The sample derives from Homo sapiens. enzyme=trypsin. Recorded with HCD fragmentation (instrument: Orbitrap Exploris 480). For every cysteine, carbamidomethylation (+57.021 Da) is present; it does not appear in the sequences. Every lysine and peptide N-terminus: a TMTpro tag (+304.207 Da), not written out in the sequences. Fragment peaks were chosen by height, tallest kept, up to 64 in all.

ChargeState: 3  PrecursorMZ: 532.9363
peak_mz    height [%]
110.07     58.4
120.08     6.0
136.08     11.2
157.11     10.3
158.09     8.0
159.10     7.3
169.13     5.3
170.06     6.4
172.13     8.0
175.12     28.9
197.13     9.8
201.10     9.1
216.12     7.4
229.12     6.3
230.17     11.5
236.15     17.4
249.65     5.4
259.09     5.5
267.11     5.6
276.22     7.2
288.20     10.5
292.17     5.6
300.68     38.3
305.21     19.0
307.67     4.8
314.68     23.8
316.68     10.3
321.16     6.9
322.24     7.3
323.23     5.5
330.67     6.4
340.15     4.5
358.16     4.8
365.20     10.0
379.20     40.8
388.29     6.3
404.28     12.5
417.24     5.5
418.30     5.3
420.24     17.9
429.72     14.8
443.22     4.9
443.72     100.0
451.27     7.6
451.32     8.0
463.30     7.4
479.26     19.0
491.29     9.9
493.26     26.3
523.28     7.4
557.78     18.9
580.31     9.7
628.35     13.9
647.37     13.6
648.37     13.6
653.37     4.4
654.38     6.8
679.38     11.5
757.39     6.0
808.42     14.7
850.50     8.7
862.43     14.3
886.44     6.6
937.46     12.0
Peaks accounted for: no assignments
Rank 1: not identified
Observed mass: 1595.787 Da